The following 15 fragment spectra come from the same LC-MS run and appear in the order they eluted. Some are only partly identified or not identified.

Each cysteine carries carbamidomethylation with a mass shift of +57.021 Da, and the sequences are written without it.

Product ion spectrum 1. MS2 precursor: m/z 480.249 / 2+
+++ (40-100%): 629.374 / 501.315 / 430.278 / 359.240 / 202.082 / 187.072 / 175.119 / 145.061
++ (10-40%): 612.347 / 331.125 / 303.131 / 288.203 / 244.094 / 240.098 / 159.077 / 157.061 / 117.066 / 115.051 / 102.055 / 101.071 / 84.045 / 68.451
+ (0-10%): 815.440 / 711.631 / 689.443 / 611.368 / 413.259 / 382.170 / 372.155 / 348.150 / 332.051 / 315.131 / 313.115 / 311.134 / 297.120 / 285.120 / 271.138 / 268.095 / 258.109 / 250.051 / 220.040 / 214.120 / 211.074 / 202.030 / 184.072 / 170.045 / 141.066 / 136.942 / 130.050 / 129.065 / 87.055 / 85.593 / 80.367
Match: SGGEQAAALR - 99%
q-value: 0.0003
Source protein: Band 7 domain-containing protein (CHLRE_19g750847v5, A0A2K3CNF3)
Explained peaks: 501.32 y(5), 430.28 y(4), 629.37 y(6), 145.06 b(2), 187.07 int. GE, 202.08 b(3), 175.12 y(1), 359.24 y(3), 102.06 E immonium, 117.07 a(2), 101.07 Q immonium, 331.13 b(4), 159.08 int. GE-CO, 288.20 y(2), 244.09 int. GGE, 612.35 y(6)-NH3, 115.05 int. GG, 240.10 int. EQ-H2O, 303.13 a(4), 84.05 E-H2O immonium, 815.44 y(8), 315.13 int. GEQ, 313.12 b(4)-H2O, 184.07 b(3)-H2O, 258.11 int. EQ, 297.12 int. GEQ-H2O, 214.12 int. AAA, 87.06 int. GG-CO, 271.14 int. QAA, 372.16 int. GGEQ

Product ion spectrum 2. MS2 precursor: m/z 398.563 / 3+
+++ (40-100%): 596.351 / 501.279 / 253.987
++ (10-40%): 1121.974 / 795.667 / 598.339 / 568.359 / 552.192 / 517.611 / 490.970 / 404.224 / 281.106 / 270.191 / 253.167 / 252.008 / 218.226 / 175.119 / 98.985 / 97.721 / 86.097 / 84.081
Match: LRPASAPPAASR - 90%
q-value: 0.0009
Source protein: Uncharacterized protein (CHLRE_06g254600v5, A0A2K3DM91)
Explained peaks: 501.28 y(5), 596.35 b(6), 568.36 a(6), 404.22 y(4), 175.12 y(1), 598.34 y(6), 86.10 L/I immonium, 270.19 b(2), 253.17 b(2)-NH3

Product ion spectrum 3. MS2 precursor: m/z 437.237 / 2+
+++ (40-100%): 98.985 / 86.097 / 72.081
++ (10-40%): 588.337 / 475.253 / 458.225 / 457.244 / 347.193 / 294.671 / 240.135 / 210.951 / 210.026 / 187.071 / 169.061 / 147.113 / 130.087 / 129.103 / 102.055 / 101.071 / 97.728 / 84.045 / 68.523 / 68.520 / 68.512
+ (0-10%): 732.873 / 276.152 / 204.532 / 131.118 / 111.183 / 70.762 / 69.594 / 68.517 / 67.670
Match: EGVLQAEK - 99%
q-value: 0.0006
Source protein: Plectin/eS10 N-terminal domain-containing protein (CHLRE_09g411100v5, A8J4Q3)
Explained peaks: 86.10 L/I immonium, 72.08 V immonium, 147.11 y(1), 347.19 y(3), 588.34 y(5), 475.25 y(4), 187.07 b(2), 458.23 y(4)-NH3, 129.10 y(1)-H2O, 169.06 b(2)-H2O, 101.07 Q immonium, 102.06 a(1), 130.09 y(1)-NH3, 294.67 y(5)++, 457.24 y(4)-H2O, 84.05 E-H2O immonium, 276.15 y(2)

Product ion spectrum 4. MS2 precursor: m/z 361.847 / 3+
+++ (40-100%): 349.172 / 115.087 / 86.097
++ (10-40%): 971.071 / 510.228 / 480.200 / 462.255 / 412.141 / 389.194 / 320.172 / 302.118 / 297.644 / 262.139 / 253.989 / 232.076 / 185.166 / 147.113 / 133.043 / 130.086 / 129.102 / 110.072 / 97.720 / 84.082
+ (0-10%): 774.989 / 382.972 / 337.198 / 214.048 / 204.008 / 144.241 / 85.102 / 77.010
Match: GGHCPLLSDK - 99%
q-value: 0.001
Source protein: Uncharacterized protein (CHLRE_14g614950v5, A0A2K3CXL0)
Explained peaks: 86.10 L/I immonium, 349.17 y(3), 147.11 y(1), 462.26 y(4), 262.14 y(2), 129.10 y(1)-H2O, 84.08 K-NH3 immonium, 110.07 H immonium, 130.09 y(1)-NH3, 412.14 b(4), 133.04 C(cam) immonium

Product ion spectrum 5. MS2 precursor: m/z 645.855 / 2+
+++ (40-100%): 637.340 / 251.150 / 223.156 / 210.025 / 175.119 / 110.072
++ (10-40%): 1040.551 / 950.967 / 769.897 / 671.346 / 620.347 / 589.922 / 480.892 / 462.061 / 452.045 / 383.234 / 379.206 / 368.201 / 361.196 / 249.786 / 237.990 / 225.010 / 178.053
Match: HLQLQPENRR - 90%
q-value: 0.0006
Source protein: Uncharacterized protein (CHLRE_09g417100v5, A8J535)
Explained peaks: 110.07 H immonium, 637.34 p-NH3++, 175.12 y(1), 251.15 b(2), 223.16 a(2), 620.35 b(5), 361.20 b(3)-H2O, 1040.55 y(8), 671.35 y(5), 379.21 b(3)

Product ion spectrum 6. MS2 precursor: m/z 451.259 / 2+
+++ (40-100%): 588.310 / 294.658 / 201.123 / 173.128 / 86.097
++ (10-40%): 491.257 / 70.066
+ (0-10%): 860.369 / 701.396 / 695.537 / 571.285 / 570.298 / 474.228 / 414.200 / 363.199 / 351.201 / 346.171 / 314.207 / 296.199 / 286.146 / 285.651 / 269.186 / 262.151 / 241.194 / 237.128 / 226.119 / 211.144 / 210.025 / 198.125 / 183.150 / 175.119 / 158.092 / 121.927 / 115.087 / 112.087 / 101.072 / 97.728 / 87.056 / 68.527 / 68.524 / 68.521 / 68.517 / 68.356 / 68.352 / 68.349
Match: SLLPQTSR - 99%
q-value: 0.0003
Explained peaks: 201.12 b(2), 173.13 a(2), 86.10 L/I immonium, 588.31 y(5), 294.66 y(5)++, 70.07 P immonium, 491.26 y(4), 363.20 y(3), 226.12 int. PQ, 351.20 y(6)++, 701.40 y(6), 286.15 y(5)-NH3++, 314.21 b(3), 175.12 y(1), 571.29 y(5)-NH3, 262.15 y(2), 198.13 int. PQ-CO, 285.65 y(5)-H2O++, 474.23 y(4)-NH3, 211.14 int. LP, 183.15 int. LP-CO, 296.20 b(3)-H2O, 237.13 y(4)-H2O++, 101.07 Q immonium, 570.30 y(5)-H2O, 346.17 y(3)-NH3, 158.09 y(1)-NH3, 112.09 R-NH3 immonium, 414.20 int. PQTS

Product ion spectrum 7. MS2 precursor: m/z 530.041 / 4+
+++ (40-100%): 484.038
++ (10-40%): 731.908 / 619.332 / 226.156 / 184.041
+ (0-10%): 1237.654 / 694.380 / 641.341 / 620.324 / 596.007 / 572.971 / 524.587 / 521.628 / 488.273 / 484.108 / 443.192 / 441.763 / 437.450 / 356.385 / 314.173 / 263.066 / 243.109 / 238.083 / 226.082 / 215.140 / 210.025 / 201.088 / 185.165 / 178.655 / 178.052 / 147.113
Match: NQAEIVPKPEEIKGSNHVK - 90%
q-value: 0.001
Source protein: 40S ribosomal protein S8 (CHLRE_06g272800v5, A8HVQ1)
Explained peaks: 619.33 y(11)++, 731.91 y(13)++, 641.34 y(6), 1237.65 y(11), 488.27 y(13)+++, 226.08 b(2)-NH3, 694.38 int. PKPEEI, 314.17 int. AEI, 147.11 y(1), 243.11 b(2), 441.76 y(8)++, 443.19 b(4)

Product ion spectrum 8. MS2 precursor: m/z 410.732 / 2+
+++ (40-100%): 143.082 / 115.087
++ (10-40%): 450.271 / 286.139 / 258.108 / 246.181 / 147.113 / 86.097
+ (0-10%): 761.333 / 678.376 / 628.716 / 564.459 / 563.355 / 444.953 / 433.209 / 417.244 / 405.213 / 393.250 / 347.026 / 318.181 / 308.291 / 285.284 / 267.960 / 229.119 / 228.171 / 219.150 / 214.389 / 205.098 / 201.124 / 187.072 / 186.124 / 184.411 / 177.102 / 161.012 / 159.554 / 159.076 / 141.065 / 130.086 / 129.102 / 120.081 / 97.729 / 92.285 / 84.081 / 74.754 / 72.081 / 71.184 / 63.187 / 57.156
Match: AADIGFVK - 99%
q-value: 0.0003
Source protein: Uncharacterized protein (CHLRE_08g358556v5, A8JIE5)
Explained peaks: 115.09 a(2), 143.08 b(2), 450.27 y(4), 246.18 y(2), 147.11 y(1), 258.11 b(3), 286.14 int. DIG, 86.10 L/I immonium, 201.12 int. DI-CO, 563.36 y(5), 129.10 y(1)-H2O, 120.08 F immonium, 130.09 y(1)-NH3, 229.12 int. DI, 72.08 V immonium, 433.21 int. DIGF, 205.10 int. GF, 678.38 y(6), 84.08 K-NH3 immonium, 228.17 y(2)-H2O, 393.25 y(3), 318.18 int. IGF, 177.10 int. GF-CO, 187.07 int. AD, 159.08 int. AD-CO

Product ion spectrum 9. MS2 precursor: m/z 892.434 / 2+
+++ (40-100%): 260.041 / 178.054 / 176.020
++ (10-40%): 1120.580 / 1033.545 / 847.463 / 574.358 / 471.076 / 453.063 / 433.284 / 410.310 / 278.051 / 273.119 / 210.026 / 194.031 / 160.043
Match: LDTGNYSWGSEAVTRK - 90%
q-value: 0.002
Source protein: 40S ribosomal protein S8 (CHLRE_06g272800v5, A8HVQ1)
Explained peaks: 847.46 y(8), 1120.58 y(10), 1033.55 y(9), 574.36 y(5)

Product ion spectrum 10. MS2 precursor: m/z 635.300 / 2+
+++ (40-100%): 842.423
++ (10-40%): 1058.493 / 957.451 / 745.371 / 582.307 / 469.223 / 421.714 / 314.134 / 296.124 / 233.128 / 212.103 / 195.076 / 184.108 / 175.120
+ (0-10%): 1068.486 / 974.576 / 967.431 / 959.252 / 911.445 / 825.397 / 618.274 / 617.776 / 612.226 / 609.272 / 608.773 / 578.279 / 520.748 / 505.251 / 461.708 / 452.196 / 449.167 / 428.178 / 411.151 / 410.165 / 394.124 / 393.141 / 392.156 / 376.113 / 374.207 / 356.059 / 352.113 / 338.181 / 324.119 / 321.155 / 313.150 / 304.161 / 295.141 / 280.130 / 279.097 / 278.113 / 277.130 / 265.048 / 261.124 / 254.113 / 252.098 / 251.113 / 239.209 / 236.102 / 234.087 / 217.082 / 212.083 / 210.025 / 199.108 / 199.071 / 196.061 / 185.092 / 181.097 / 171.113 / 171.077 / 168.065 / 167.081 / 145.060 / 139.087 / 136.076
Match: NPTDPYLMYR - 99%
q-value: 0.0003
Source protein: Large ribosomal subunit protein uL3m (CHLRE_01g022250v5, A0A2K3E681)
Explained peaks: 842.42 y(6), 212.10 b(2), 195.08 b(2)-NH3, 582.31 y(4), 957.45 y(7), 469.22 y(3), 296.12 b(3)-NH3, 421.71 y(6)++, 314.13 int. PTD, 184.11 a(2), 745.37 y(5), 175.12 y(1), 1058.49 y(8), 233.13 int. PY-CO, 338.18 y(2), 261.12 int. PY, 171.11 int. PT-CO, 199.11 int. PT, 428.18 b(4), 578.28 y(9)++, 295.14 b(3)-H2O, 411.15 b(4)-NH3, 374.21 int. PYL, 410.17 b(4)-H2O, 520.75 y(8)-H2O++, 825.40 y(6)-NH3, 136.08 Y immonium, 217.08 int. TD, 199.07 int. TD-H2O, 321.16 y(2)-NH3, 181.10 int. PT-H2O, 313.15 b(3), 505.25 int. PYLM, 452.20 y(3)-NH3

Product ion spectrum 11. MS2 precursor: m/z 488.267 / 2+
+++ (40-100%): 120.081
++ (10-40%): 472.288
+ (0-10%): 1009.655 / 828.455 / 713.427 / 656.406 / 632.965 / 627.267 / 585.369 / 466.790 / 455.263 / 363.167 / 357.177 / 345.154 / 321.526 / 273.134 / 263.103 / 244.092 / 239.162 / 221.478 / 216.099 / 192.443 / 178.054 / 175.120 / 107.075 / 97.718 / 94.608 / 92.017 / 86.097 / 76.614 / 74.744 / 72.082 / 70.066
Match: DFTPIINR - 60%; or other - 40%
Explained peaks: 120.08 F immonium, 86.10 L/I immonium, 175.12 y(1), 713.43 y(6), 263.10 b(2), 70.07 P immonium

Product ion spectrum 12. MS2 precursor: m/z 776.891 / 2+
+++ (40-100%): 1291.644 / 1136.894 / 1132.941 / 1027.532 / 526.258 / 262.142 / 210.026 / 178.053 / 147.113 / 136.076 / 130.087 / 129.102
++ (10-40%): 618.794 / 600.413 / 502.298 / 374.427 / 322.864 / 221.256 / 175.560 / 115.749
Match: [Gln->pyro-Glu]-QRLNQYLQTYDK - 90%
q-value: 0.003
Source protein: 60S acidic ribosomal protein P0 (CHLRE_12g520500v5, A8J5Z0)
Explained peaks: 147.11 y(1), 262.14 y(2), 130.09 y(1)-NH3, 136.08 Y immonium, 1027.53 b(8), 1291.64 b(10), 129.10 y(1)-H2O

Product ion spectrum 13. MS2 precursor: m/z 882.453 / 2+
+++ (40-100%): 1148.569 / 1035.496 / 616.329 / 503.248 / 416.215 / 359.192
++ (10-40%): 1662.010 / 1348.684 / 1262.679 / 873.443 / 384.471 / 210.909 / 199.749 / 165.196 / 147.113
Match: ICRDDLVYILSGPDK - 90%
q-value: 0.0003
Source protein: KOW domain-containing protein (CHLRE_07g330450v5, A0A2K3DJU3)
Explained peaks: 416.22 y(4), 503.25 y(5), 1035.50 b(8), 359.19 y(3), 616.33 y(6), 1148.57 b(9), 147.11 y(1), 1348.68 b(11), 873.44 p-H2O++

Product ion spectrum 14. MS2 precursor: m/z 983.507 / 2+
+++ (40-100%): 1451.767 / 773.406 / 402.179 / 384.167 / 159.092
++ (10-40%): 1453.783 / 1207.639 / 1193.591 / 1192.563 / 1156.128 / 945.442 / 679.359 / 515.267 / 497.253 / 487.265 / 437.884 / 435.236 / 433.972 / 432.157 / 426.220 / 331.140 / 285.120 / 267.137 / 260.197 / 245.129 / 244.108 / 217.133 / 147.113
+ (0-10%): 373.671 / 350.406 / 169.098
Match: ASWGLPFPTHVPSAEELK - 90%
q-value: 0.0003
Source protein: Large ribosomal subunit protein uL3m (CHLRE_01g022250v5, A0A2K3E681)
Explained peaks: 773.41 y(7), 1451.77 y(13), 384.17 b(4)-H2O, 402.18 b(4), 159.09 W immonium, 679.36 int. PFPTHV, 260.20 y(2), 1207.64 y(11), 487.27 a(5), 244.11 int. WG, 147.11 y(1), 217.13 int. PF-CO, 497.25 b(5)-H2O, 515.27 b(5), 245.13 int. PF, 435.24 int. PTHV, 331.14 int. SWG, 1193.59 b(11)

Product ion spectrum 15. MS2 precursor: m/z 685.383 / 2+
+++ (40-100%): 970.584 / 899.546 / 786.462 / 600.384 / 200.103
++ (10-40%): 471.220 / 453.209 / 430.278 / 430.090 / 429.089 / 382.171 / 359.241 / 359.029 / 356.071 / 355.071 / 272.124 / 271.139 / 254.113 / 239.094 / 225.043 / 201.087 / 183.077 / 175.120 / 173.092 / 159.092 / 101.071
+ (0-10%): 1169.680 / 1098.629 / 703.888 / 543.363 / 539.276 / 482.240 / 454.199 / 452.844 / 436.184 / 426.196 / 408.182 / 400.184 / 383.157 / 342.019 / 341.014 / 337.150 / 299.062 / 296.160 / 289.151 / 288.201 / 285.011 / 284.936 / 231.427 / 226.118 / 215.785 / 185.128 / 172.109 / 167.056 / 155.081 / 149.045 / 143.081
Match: EAAQALWGLAALR - 99%
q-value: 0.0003
Source protein: Uncharacterized protein (CHLRE_09g415550v5, A8J4Z4)
Explained peaks: 786.46 y(7), 600.38 y(6), 899.55 y(8), 970.58 y(9), 200.10 int. AQ, 453.21 b(5)-H2O, 271.14 int. AAQ, 201.09 b(2), 382.17 b(4)-H2O, 430.28 y(4), 254.11 b(3)-H2O, 175.12 y(1), 183.08 b(2)-H2O, 101.07 Q immonium, 173.09 a(2), 272.12 b(3), 359.24 y(3), 471.22 b(5), 159.09 W immonium, 400.18 b(4), 543.36 y(5), 1169.68 y(11), 383.16 b(4)-NH3, 185.13 int. AL, 143.08 int. AA, 172.11 int. AQ-CO, 288.20 y(2)

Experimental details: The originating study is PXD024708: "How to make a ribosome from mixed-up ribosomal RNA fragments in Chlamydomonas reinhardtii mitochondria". Sampled organism(s): Chlamydomonas reinhardtii. Digestion protease: trypsin. Instrument of acquisition: Q Exactive.